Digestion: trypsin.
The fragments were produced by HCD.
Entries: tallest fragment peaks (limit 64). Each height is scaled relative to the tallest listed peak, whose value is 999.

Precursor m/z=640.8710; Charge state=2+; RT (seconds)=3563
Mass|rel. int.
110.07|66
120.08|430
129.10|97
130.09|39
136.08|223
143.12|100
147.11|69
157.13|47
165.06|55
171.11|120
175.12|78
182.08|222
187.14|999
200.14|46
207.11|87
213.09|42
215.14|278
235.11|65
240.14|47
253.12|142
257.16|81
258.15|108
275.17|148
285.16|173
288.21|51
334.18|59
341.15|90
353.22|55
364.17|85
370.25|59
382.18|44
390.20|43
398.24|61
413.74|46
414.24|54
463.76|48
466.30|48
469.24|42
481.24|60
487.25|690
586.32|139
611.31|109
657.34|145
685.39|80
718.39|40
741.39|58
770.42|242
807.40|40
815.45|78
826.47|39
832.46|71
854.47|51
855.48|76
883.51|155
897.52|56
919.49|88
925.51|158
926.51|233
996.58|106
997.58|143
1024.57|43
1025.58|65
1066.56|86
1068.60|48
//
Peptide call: LGNLLLGYYVR
P(correct): 0.50
Next best: IGNLLLGYYVR (confidence 0.50)
Neutral mass: 1279.727 Da
Peak annotations under the best match: y6 (770.42), Y immonium (136.08), b3 (285.16), y7 (883.51), y5 (657.34), b2 (171.11), a2 (143.12), a3 (257.16), y1 (175.12), b4 (398.24), a4 (370.25)